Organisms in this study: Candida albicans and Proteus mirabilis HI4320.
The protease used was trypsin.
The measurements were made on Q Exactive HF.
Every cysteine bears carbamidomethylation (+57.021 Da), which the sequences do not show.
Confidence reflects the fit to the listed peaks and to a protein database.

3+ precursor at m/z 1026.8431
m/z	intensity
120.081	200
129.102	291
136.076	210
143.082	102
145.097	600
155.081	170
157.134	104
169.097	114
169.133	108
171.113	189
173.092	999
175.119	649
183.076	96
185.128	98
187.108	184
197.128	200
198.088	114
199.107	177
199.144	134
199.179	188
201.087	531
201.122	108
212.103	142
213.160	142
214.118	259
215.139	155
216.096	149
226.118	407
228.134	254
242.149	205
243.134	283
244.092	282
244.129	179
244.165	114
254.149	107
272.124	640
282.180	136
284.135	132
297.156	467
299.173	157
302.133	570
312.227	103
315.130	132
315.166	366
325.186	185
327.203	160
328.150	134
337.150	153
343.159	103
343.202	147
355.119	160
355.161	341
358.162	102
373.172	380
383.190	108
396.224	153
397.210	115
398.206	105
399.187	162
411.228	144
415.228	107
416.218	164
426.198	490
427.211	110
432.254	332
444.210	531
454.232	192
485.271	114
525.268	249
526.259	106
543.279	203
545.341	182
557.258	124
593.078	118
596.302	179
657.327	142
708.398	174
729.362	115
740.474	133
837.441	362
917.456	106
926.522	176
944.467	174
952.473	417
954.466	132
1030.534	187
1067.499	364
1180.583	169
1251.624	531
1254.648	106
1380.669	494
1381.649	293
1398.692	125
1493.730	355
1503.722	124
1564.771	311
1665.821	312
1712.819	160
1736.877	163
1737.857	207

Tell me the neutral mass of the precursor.
3077.507 Da, calculated as (m/z − 1.00728) × 3.

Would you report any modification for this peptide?
None to report.

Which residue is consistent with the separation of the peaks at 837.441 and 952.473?
The peaks are 115.032 apart, matching aspartate (D) with residue mass 115.027.

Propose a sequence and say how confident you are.
1) TAEAAVQSVIEDQATALEALDDEYLKER - almost certain, 99%

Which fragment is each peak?
y1 at 175.119; y3 at 432.254; y4 at 545.341; y5 at 708.398; y6 at 837.441; y7 at 952.473; y8 at 1067.499; y9 at 1180.583; y10 at 1251.624; y11 at 1380.669; y12 at 1493.730; y13 at 1564.771; y14 at 1665.821; y15 at 1736.877; b2 at 173.092; b3 at 302.133; b4 at 373.172; b5 at 444.210; b6 at 543.279; y3-NH3 at 415.228; b2-H2O at 155.081; b4-H2O at 355.161; b5-H2O at 426.198; b6-H2O at 525.268; a2 at 145.097; int AA at 143.082; int AL-CO at 157.134; int SV-H2O at 169.097; int AV at 171.113; int AE-H2O at 183.076; int AL at 185.128; int SV at 187.108; int QS-H2O at 198.088; int AE at 201.087; int VI at 213.160; int IE-CO at 215.139; int QS at 216.096; int ATA-H2O at 226.118; int VQ at 228.134; int AAV at 242.149; int IE at 243.134; int DQ at 244.092; int ATA at 244.129; int AEA at 272.124; int VQS-H2O at 297.156; int AVQ at 299.173; int DQA at 315.130; int VQS at 315.166; int AEAA at 343.159; int IED at 358.162; Imm-Y at 136.076

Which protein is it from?
Phosphoenolpyruvate-protein phosphotransferase (ptsI, B4EZR7, Proteus mirabilis), residues 99 to 126.

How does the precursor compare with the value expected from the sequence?
theoretical_mz=1026.8420; error=+1.1 ppm.